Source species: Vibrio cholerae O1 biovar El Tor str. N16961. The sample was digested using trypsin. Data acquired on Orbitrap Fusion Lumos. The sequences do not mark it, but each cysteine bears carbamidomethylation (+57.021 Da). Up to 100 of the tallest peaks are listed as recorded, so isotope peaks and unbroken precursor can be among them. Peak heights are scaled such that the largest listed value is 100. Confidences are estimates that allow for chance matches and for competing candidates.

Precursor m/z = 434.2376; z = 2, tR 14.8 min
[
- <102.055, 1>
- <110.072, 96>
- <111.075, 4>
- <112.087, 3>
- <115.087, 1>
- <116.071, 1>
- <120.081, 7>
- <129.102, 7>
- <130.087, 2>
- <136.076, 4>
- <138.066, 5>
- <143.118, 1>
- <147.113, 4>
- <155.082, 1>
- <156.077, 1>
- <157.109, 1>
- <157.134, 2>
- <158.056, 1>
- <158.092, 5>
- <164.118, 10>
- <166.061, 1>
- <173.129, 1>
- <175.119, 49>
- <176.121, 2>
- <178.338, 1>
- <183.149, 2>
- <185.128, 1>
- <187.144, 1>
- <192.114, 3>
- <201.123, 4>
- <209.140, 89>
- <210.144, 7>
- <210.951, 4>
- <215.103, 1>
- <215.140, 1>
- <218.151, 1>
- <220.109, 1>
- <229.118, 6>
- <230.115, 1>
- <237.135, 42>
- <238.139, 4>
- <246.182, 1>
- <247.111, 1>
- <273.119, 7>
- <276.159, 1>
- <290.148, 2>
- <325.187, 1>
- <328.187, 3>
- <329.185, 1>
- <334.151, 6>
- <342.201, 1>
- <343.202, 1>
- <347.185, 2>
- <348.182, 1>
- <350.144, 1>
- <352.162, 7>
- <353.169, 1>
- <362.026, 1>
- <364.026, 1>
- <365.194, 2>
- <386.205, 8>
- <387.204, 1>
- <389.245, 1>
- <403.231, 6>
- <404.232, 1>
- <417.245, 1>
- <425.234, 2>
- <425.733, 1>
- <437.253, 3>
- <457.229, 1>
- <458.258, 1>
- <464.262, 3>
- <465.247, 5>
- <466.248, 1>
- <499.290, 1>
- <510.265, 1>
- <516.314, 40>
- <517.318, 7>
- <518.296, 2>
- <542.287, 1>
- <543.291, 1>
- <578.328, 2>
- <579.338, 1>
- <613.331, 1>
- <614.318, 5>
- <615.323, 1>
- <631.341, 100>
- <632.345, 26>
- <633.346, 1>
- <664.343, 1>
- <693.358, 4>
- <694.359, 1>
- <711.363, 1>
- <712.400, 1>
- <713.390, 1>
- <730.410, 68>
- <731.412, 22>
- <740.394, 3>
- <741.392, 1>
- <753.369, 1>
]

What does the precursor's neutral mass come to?
It comes to 866.461 Da, via (m/z − 1.00728) × 2.

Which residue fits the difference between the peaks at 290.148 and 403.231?
The residue mass of leucine or isoleucine (L/I) is 113.084, which matches the gap of 113.083.

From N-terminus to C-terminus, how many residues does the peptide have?
Number of residues: 7.

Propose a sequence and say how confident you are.
HVDILDR, 0.99

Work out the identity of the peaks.
110.072  H immonium
111.075  H immonium isotope
112.087  R-NH3 immonium
157.109  y1-H2O
158.092  y1-NH3
175.119  y1
176.121  y1 isotope
201.123  internal DI-CO
209.140  a2
210.144  a2 isotope
215.103  internal VD
229.118  internal DI
237.135  b2
238.139  b2 isotope
273.119  y2-NH3
290.148  y2
328.187  internal VDI
334.151  b3-H2O
342.201  internal DIL
347.185  b6^2+
352.162  b3
353.169  b3 isotope
386.205  y3-NH3
387.204  y3-NH3 isotope
403.231  y3
404.232  y3 isotope
425.234  prec-H2O^2+
425.733  prec-H2O^2+ isotope
437.253  a4
457.229  internal DILD
465.247  b4
466.248  b4 isotope
499.290  y4-NH3
516.314  y4
517.318  y4 isotope
578.328  b5
613.331  y5-H2O
614.318  y5-NH3
615.323  y5-NH3 isotope
631.341  y5
632.345  y5 isotope
633.346  y5 2nd isotope
693.358  b6
694.359  b6 isotope
712.400  y6-H2O
713.390  y6-NH3
730.410  y6
731.412  y6 isotope

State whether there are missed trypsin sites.
The peptide contains none.

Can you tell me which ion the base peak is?
Ion: y5. m/z: 631.341. Corresponds to the last 5 residues (DILDR), charge 1+.